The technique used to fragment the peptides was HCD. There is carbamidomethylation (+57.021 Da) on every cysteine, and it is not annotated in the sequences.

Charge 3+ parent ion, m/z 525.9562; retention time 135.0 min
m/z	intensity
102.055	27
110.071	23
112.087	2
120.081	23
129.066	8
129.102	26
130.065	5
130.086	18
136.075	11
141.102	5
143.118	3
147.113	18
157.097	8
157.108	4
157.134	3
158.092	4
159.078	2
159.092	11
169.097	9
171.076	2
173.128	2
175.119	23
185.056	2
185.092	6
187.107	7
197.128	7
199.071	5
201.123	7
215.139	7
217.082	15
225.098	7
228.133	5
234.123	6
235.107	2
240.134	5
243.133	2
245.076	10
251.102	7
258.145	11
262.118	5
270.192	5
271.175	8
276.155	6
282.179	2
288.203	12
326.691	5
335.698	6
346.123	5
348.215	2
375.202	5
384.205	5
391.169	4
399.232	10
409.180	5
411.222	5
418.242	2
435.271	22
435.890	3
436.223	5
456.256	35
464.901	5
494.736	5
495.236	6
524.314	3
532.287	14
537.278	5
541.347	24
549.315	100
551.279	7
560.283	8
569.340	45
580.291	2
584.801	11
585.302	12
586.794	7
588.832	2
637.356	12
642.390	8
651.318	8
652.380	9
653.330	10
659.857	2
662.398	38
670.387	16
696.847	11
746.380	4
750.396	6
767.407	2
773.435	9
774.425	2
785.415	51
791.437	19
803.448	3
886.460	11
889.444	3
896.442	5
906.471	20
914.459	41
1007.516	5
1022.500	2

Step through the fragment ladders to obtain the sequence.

With m/z 525.9562 and charge 3+, the precursor has a neutral mass of 1574.847 Da.

y series (read from the C-terminus; start 19.018, water plus a proton):
y1 175.119: +156.101 = R
y2 288.203: +113.084 = L/I
y3 435.271: +147.068 = F
y4 549.315: +114.044 = N
y5 662.398: +113.083 = L/I
y6 791.437: +129.039 = E
y7 906.471: +115.034 = D
y8 1007.516: +101.045 = T
Last y -> MH+ (whole peptide): 568.34 = a gap that this step does not resolve

The b ladder begins at 1.007 (a proton) and is read from the N-terminus:
b2 270.192: +269.185 = possibly L/I + R
b3 399.232: +129.040 = E
b4 456.256: +57.024 = G
b5 569.340: +113.084 = L/I
b6 670.387: +101.047 = T
b7 785.415: +115.028 = D
b8 914.459: +129.044 = E

From these steps alone: [269.185]EGLTDELNFLR. L stands for leucine or isoleucine, which have the same mass.

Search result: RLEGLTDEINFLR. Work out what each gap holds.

The gap of 269.185 is RL, calculated 269.185.
Peptide mass: 1574.842 Da (calculated).

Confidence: confident, 99%
Identified fragments:
* 102.055 = imm(E)
* 112.087 = imm(R-NH3)
* 120.081 = imm(F)
* 157.108 = y1-H2O
* 158.092 = y1-NH3
* 175.119 = y1
* 197.128 = LT-H2O internal
* 199.071 = TD-H2O internal
* 215.139 = LT internal
* 217.082 = TD internal
* 228.133 = IN internal
* 234.123 = NF-CO internal
* 243.133 = LE internal
* 245.076 = DE internal
* 262.118 = NF internal
* 270.192 = b2
* 271.175 = y2-NH3
* 288.203 = y2
* 326.691 = b6-H2O^2
* 335.698 = b6^2
* 346.123 = TDE internal
* 375.202 = INF internal
* 384.205 = b7-H2O^2
* 399.232 = b3
* 418.242 = y3-NH3
* 435.271 = y3
* 436.223 = y11^3
* 456.256 = b4
* 532.287 = y4-NH3
* 541.347 = a5
* 549.315 = y4
* 569.340 = b5
* 642.390 = a6
* 652.380 = b6-H2O
* 662.398 = y5
* 670.387 = b6
* 767.407 = b7-H2O
* 773.435 = y6-H2O
* 785.415 = b7
* 791.437 = y6
* 886.460 = a8
* 889.444 = y7-NH3
* 896.442 = b8-H2O
* 906.471 = y7
* 914.459 = b8
* 1007.516 = y8